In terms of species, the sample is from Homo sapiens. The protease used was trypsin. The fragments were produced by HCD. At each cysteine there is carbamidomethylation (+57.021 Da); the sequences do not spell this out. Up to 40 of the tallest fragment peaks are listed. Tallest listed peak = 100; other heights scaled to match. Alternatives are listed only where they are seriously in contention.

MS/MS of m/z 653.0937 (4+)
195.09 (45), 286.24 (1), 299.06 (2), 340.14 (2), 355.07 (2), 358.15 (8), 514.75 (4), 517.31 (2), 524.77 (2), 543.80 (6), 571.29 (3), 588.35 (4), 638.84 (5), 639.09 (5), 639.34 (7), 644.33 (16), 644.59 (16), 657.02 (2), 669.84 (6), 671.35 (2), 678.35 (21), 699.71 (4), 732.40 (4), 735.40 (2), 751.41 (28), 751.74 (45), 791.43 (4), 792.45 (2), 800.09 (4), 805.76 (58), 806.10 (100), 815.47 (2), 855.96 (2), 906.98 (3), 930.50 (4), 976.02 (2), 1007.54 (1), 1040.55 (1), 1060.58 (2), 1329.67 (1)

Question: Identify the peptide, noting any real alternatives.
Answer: {"GHYGVQRTELLPGDRDNLAIQTR": "99%"}

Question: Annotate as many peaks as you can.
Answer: 517.31 (y4), 588.35 (y5), 815.47 (y7), 930.50 (y8), 543.80 (y9^2+), 678.35 (y12^2+), 855.96 (y15^2+), 732.40 (y19^3+), 751.41 (y20^3+), 805.76 (y21^3+), 638.84 (y22^4+), 195.09 (b2), 358.15 (b3), 514.75 (b9^2+), 571.29 (b10^2+), 669.84 (y12-NH3^2+), 976.02 (y17-NH3^2+), 340.14 (b3-H2O), 639.09 (y22^4+ iso1), 639.34 (y22^4+ iso2), 751.74 (y20^3+ iso1), 806.10 (y21^3+ iso1)